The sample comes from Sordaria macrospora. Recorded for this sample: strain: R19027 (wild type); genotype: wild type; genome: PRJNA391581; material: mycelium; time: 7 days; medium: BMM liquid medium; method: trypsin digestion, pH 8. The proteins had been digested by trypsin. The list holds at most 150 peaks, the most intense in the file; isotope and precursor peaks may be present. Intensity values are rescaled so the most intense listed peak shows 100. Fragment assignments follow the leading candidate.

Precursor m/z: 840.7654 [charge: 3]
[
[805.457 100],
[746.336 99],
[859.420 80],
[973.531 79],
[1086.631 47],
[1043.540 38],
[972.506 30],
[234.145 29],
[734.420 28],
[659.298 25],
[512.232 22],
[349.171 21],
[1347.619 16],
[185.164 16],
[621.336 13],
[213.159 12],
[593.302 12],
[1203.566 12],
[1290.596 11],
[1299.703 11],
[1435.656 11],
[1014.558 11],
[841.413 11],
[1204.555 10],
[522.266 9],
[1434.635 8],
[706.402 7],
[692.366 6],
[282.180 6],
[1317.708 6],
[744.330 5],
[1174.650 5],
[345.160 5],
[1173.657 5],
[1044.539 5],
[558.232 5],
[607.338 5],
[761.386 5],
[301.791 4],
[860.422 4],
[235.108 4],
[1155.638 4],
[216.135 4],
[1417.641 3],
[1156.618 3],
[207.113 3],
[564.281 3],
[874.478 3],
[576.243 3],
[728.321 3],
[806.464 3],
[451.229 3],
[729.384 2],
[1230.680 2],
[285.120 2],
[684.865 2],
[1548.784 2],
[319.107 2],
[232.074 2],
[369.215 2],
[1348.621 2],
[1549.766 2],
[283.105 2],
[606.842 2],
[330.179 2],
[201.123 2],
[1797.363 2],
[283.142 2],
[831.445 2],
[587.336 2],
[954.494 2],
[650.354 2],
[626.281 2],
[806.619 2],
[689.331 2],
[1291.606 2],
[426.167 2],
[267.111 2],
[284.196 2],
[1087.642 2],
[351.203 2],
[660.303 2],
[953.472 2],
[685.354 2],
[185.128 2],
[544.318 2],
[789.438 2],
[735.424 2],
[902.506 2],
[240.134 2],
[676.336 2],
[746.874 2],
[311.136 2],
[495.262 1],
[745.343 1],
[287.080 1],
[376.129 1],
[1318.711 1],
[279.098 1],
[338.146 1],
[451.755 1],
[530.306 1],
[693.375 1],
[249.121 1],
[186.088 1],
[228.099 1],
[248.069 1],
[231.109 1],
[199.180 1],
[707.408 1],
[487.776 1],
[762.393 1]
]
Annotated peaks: 234.145 -> y2 +SK; 349.171 -> y3 +D; 512.232 -> y4 +Y; 659.298 -> y5 +F; 746.336 -> y6 +S; 859.420 -> y7 +L; 972.506 -> y8 +L; 1043.540 -> y9 +A; 522.266 -> y9++; 1203.566 -> y10 +C[Carbamidomethyl]; 1290.596 -> y11 +S; 1347.619 -> y12 +G; 1434.635 -> y13 +S; 213.159 -> b2 +LV; 284.196 -> b3 +A; 621.336 -> b6 +AEH; 734.420 -> b7 +L; 805.457 -> b8 +A; 902.506 -> b9 +P; 451.755 -> b9++; 973.531 -> b10 +A; 1086.631 -> b11 +L; 1173.657 -> b12 +S; 587.336 -> b12++; 1230.680 -> b13 +G; 1317.708 -> b14 +S; 1548.784 -> b16 +C[Carbamidomethyl]A; 831.445 -> b17++ +L; 216.135 -> y2-H2O; 728.321 -> y6-H2O; 954.494 -> y8-H2O; 1417.641 -> y13-NH3; 1155.638 -> b12-H2O; 606.842 -> b13-H2O++; 1299.703 -> b14-H2O; 650.354 -> b14-H2O++; 185.164 -> a2; 185.128 -> int(LA); 201.123 -> int(LS); 207.113 -> int(SF-CO); 232.074 -> int(C[Carbamidomethyl]A); 235.108 -> int(SF); 240.134 -> int(APA); 248.069 -> int(SC[Carbamidomethyl]); 279.098 -> int(YD); 282.180 -> int(LAP); 283.142 -> int(FY-CO); 311.136 -> int(FY); 319.107 -> int(SC[Carbamidomethyl]A); 338.146 -> int(AEH); 345.160 -> int(C[Carbamidomethyl]AL); 369.215 -> int(PALS); 376.129 -> int(GSC[Carbamidomethyl]A); 426.167 -> int(FYD); 451.229 -> int(AEHL); 660.303 -> y5 isotope; 735.424 -> b7 isotope; 806.464 -> b8 isotope; 860.422 -> y7 isotope; 1044.539 -> y9 isotope; 1087.642 -> b11 isotope; 1174.650 -> b12 isotope; 1291.606 -> y11 isotope; 1318.711 -> b14 isotope; 1348.621 -> y12 isotope
First choice: LVAAEHLAPALSGSC[Carbamidomethyl]ALLSFYDSK, probability 99%
PTMs: carbamidomethylation on C15 | Calculated monoisotopic mass: 2519.2730 Da | Precursor error: +0.5 ppm | Explained intensity: 84% | Cleavages seen: 19 of 23 | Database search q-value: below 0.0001 | Organism: Sordaria macrospora | Neutral mass: 2519.274 Da | Order not fixed by the main ion series: L1-V2, A4-H6, S23-K24